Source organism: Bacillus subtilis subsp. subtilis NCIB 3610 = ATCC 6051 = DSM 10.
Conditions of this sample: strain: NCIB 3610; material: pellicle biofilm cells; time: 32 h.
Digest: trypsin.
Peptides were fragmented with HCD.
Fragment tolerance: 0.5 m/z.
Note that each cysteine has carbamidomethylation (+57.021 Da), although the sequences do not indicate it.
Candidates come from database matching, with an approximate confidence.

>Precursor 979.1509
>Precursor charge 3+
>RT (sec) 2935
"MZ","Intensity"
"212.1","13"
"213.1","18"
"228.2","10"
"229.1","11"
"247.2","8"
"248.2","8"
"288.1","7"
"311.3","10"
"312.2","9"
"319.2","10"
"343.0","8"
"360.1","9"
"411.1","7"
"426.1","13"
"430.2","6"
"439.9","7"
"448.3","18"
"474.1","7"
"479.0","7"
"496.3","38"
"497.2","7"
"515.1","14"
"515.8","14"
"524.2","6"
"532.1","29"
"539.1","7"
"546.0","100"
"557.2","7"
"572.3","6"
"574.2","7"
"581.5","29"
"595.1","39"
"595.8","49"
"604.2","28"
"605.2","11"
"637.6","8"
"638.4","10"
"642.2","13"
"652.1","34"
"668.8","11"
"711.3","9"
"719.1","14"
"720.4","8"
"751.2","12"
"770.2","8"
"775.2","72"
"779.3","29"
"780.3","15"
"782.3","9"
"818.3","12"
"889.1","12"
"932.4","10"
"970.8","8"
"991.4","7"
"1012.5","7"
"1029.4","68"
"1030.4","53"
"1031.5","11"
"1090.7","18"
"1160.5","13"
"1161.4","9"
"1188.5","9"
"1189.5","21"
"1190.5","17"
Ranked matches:
- IVEHYHPDVVIMDINMPNVN[Deamidated]GVEATK - fairly confident
Modified residues: deamidation on N20
Chemical formula: C129H203N33O41S2
Theoretical neutral mass: 2934.4256 Da
Error: +1.8 ppm
Intensity explained: 59%
Measured neutral mass: 2934.431 Da
Order taken from the database: I1-V2, E3-Y5, P7-D8, M12-D13, I14-N15, G21-V22, T25-K26
Explained peaks: {"b_9^2+": 546.0, "b_13^2+": 775.2, "y_10": 1029.4, "b_10^2+": 595.8, "b_8^2+": 496.3, "b_11^2+": 652.1, "b_6": 779.3, "y_6": 604.2, "b_10": 1189.5, "b_2": 213.1, "y_4": 448.3, "b_10 iso1": 1190.5, "b_6 iso1": 780.3, "y_7": 719.1, "y_11": 1160.5, "b_5": 642.2, "y_8": 818.3, "b_17^3+": 668.8, "y_6 iso1": 605.2, "y_9": 932.4, "y_3": 319.2, "y_7^2+": 360.1, "y_11 iso1": 1161.4, "y_2": 248.2, "y_10-17": 1012.5, "b_8": 991.4, "y_4-18": 430.2}